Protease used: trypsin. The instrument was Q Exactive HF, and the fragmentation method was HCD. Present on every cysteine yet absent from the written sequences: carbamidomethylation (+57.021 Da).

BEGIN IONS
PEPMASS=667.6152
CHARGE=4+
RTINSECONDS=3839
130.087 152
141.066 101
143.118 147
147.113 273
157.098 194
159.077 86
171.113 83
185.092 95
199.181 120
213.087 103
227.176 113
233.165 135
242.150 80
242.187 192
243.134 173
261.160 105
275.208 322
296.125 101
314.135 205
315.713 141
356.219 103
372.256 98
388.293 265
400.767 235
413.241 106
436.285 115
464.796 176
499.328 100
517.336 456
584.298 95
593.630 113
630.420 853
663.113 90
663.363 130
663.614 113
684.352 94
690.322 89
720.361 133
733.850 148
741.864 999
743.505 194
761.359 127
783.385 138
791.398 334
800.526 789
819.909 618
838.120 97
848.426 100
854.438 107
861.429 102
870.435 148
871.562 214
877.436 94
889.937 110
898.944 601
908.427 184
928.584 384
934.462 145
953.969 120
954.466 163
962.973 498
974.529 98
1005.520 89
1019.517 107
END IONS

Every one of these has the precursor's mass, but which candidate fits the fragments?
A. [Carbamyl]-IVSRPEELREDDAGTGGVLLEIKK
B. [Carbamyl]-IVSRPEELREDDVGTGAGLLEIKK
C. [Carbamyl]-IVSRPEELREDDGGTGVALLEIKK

Best fit: B
Count of matched b and y ions: 14 for A, 25 for B and 14 for C.

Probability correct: 90%
Explained peaks: 130.087 (y1-NH3), 141.066 (internal-GT-H2O), 143.118 (internal-GL-CO), 147.113 (y1), 157.098 (b1), 159.077 (internal-GT), 171.113 (internal-GL), 199.181 (internal-LL-CO), 227.176 (internal-LL), 242.150 (internal-AGL), 242.187 (internal-IK), 243.134 (internal-EL), 275.208 (y2), 315.713 (y5++), 356.219 (internal-LLE), 372.256 (y6++), 388.293 (y3), 400.767 (y7++), 413.241 (internal-GLLE), 436.285 (y8++), 464.796 (y9++), 499.328 (y4-H2O), 517.336 (y4), 630.420 (y5), 663.113 (prec-H2O++++), 663.363 (prec-NH3++++), 663.614 (prec-NH3++++ iso1), 684.352 (b11++), 741.864 (b12++), 743.505 (y6), 791.398 (b13++), 800.526 (y7), 819.909 (b14++), 854.438 (b7), 861.429 (b15-H2O++), 870.435 (b15++), 871.562 (y8), 889.937 (b16-H2O++), 898.944 (b16++), 928.584 (y9), 934.462 (b17++), 953.969 (b18-H2O++), 954.466 (b18-NH3++), 962.973 (b18++), 1019.517 (b19++)